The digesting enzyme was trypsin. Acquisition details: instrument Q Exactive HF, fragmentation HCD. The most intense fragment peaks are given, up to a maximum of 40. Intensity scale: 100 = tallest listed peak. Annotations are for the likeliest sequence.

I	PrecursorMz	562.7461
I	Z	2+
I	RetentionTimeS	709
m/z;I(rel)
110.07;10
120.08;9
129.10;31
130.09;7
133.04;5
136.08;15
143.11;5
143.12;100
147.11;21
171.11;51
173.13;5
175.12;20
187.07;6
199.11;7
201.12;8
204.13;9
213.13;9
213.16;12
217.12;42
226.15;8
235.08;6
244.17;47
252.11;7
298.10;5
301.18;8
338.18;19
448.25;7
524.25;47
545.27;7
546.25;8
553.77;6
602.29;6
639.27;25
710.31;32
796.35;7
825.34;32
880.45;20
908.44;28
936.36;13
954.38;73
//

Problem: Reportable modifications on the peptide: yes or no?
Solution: No, none.

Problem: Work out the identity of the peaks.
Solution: {"y1+": 175.12, "y2+": 338.18, "y4+": 524.25, "y5+": 639.27, "y6+": 710.31, "y7+": 825.34, "y8+": 954.38, "b2+": 171.11, "y8-H2O+": 936.36, "a2+": 143.12, "int(DA)": 187.07, "Y immonium": 136.08}

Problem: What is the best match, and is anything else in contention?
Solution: AVEDADGEYR
Probability correct: 99%

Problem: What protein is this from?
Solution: Uncharacterized protein LOC563398 (tm4sf21b, A9UL52), residues 38 to 47.

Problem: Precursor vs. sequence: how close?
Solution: The error is -0.5 ppm relative to the theoretical m/z of 562.7464.